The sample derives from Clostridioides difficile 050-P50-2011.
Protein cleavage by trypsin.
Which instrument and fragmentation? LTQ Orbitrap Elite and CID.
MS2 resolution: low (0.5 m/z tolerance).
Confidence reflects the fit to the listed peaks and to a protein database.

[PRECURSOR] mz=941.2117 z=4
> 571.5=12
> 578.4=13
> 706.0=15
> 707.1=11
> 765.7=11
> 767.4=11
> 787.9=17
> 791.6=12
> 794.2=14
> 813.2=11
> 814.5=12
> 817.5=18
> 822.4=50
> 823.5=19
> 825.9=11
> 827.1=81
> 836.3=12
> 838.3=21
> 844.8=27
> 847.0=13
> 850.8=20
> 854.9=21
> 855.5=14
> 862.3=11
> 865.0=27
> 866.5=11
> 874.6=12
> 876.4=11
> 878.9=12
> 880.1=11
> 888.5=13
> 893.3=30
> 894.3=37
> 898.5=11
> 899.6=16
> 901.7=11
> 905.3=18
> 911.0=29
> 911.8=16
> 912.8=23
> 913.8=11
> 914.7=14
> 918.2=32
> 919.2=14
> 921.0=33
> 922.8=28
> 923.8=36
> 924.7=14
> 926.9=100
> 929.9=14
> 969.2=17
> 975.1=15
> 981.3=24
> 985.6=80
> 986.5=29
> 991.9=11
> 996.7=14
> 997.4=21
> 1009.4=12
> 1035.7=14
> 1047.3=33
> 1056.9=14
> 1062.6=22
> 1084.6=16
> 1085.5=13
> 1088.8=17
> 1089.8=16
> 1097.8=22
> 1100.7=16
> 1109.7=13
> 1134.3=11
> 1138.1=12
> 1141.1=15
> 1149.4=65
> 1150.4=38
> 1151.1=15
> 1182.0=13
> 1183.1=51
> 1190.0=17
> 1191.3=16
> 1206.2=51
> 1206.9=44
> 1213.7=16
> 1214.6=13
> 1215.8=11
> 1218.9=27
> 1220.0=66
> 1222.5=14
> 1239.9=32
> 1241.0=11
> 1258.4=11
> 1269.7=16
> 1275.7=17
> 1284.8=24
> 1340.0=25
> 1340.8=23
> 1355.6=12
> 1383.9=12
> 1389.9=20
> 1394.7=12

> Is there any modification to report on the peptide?
The answer is no.

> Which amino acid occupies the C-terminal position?
Lysine, written K.

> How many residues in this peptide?
Its length is 35 residues.

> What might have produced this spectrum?
- KITTEAAHGYSSYGNQIGLTTGQVAEVYDENFVAK (prob. 99%)

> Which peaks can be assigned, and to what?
{"827.1": "b24³⁺", "985.6": "y8", "1149.4": "b32³⁺", "822.4": "y7", "1047.3": "b20²⁺", "1239.9": "b24²⁺", "986.5": "y8 13C", "1340.0": "b26²⁺", "1284.8": "y11", "1097.8": "b21²⁺", "823.5": "y7 13C", "1190.0": "b23²⁺", "1084.6": "y9", "1213.7": "y10", "996.7": "b19²⁺", "1214.6": "y10 13C", "578.4": "y5", "1085.5": "y9 13C"}

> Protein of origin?
Phosphoribosylformylglycinamidine synthase (purL, A0AAX3H3P0), residues 392 to 426; the same sequence is also encoded elsewhere (other genes: 2).

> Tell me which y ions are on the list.
y5, y7, y8, y9, y10 and y11.